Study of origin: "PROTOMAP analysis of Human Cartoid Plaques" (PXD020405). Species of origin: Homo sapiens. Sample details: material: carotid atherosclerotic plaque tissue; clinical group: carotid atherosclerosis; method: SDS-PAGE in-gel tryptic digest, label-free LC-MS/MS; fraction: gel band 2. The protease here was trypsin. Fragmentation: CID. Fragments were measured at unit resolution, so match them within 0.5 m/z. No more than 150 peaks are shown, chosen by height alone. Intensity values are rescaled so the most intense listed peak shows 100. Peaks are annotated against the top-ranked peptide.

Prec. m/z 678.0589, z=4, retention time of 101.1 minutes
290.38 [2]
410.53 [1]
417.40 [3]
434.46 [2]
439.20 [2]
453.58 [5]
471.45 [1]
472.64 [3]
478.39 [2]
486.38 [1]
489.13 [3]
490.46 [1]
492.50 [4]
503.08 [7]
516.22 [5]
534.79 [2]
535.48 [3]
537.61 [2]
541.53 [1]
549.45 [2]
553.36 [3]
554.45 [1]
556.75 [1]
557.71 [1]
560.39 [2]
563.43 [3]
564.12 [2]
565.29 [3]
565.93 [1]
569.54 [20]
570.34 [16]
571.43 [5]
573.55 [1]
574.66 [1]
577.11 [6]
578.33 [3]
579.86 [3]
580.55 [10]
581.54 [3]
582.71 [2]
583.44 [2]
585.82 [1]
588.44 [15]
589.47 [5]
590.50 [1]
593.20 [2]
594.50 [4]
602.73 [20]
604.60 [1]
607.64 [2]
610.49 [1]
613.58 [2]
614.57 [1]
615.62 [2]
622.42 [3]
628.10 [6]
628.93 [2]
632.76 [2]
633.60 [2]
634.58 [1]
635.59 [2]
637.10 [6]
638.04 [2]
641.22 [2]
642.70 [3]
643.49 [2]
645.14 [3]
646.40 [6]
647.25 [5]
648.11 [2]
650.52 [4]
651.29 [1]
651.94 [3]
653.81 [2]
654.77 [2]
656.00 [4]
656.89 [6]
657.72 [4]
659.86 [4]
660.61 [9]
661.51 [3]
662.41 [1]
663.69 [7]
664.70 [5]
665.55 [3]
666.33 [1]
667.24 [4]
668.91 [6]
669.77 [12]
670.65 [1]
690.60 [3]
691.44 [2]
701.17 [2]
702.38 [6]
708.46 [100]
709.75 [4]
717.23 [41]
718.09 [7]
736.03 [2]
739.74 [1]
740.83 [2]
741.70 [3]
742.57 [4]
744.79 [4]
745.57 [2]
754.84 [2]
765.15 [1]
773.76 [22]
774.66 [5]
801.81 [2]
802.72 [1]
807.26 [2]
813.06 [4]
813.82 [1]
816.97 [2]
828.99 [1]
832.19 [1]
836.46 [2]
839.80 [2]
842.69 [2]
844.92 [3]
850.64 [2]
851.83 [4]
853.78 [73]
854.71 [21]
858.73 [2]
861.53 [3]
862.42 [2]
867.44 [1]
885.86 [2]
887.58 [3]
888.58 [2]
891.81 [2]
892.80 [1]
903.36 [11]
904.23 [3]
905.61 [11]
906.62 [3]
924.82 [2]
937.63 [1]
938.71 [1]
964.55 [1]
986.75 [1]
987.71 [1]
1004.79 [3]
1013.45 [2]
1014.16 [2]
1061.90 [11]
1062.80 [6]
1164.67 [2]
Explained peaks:
mz,ion
717.23,y12²⁺
773.76,y13²⁺
569.54,y14³⁺
903.36,y15²⁺
602.73,y15³⁺
1061.90,y18²⁺
708.46,y18³⁺
588.44,b5
742.57,b7
905.61,b8
1164.67,b10
853.78,y14²⁺ or b15²⁺
589.47,b5 M+1
906.62,b8 M+1
First choice: C(+57.02)LNTVPGYVC(+57.02)LC(+57.02)NPGFHYDASHK
Chance of being right: 99%
Mods: carbamidomethylation on C1, carbamidomethylation on C10 and carbamidomethylation on C12
Molecular formula: C118H173N33O35S3
Theoretical neutral mass: 2708.1934 Da
Precursor error: +4.8 ppm
Explained intensity: 45%
Source protein: Latent-transforming growth factor beta-binding protein 2 (LTBP2, Q14767)
Residues: 1502-1524
Organism: Homo sapiens
Observed mass: 2708.206 Da
Residues the ladder does not order: C1-V5, P6-G7, C12-K23